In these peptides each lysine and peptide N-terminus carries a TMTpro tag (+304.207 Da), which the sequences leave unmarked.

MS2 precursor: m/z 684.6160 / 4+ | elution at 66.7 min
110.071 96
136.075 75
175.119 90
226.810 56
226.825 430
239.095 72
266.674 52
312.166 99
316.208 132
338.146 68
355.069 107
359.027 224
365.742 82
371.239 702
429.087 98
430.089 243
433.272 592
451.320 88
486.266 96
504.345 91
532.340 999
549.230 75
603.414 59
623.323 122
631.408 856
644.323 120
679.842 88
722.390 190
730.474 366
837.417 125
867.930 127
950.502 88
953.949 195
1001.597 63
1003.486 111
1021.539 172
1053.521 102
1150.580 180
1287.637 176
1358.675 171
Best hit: QVVVVGDYNVAHEAIDVHDPVR (secure, 99%)
PTMs: only the fixed ones
Molecular formula: C115[13C]7H192N32[15N]2O37
Theoretical neutral mass: 2734.4363 Da
Error: -0.5 ppm
Matched intensity: 78%
Cleavages seen: 17 of 21
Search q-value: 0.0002
Order not shown by the fragments: G6-D7, Y8-V10, P20-V21
Fragment matches: 110.071 (immonium H), 136.075 (immonium Y), 175.119 (y1), 312.166 (y5++), 338.146 (int AHE), 371.239 (y3), 433.272 (b1), 486.266 (y4), 504.345 (a2), 532.340 (b2), 603.414 (a3), 623.323 (y5), 631.408 (b3), 644.323 (y11++), 679.842 (y12++), 722.390 (y6), 730.474 (b4), 837.417 (y7), 867.930 (y15++), 950.502 (y8), 953.949 (y17++), 1001.597 (b7), 1003.486 (y18++), 1021.539 (y9), 1150.580 (y10), 1287.637 (y11), 1358.675 (y12)

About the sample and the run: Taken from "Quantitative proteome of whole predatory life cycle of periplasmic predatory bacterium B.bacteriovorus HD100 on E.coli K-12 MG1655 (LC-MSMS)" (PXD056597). Organism of origin: Bdellovibrio bacteriovorus HD100. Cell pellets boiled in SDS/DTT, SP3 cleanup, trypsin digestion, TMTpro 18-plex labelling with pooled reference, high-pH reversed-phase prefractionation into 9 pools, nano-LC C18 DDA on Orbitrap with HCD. Sample details: strain: HD100 and K-12 MG1655; material: cell pellet; genotype: wild type; medium: Ca/HEPES buffer. Digestion of the proteins employed trypsin. Instrument for these spectra: Orbitrap Fusion Lumos.